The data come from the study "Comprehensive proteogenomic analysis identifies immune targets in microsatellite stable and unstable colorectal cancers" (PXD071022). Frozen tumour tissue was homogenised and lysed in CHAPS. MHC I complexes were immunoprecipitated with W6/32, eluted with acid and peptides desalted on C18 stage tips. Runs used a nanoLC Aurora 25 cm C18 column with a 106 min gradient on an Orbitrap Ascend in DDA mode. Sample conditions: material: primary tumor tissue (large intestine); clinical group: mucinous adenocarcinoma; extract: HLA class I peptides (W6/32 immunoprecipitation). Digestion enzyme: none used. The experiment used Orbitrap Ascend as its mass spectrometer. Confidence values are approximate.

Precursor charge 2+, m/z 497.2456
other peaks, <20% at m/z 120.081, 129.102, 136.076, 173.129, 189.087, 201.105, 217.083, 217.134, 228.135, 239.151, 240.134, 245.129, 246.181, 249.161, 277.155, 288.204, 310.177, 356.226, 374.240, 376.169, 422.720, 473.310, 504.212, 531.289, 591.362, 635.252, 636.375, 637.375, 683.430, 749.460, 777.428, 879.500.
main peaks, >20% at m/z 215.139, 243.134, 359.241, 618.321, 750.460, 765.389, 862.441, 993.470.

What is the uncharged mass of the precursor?
By the relation M = (m/z − 1.00728) × 2, M is 992.477 Da.

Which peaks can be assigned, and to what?
  359.241 y3 +IRA
  531.289 y5 +GD
  618.321 y6 +S
  765.389 y7 +F
  862.441 y8 +P
  376.169 b3 +MPF
  635.252 b6 +SGD
  422.720 y8-H2O²⁺
  201.105 a2
  217.134 int. PF-CO
  245.129 int. PF
  504.212 int. PFSGD
  120.081 imm. F

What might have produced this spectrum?
MPFSGDIRA [almost certain, 99%]
Likely also present: IEIYVQKV (2+, m/z 496.30): b2 243.134, y2 246.181, y3 374.240, y4 473.310, y5 636.375, y6 749.460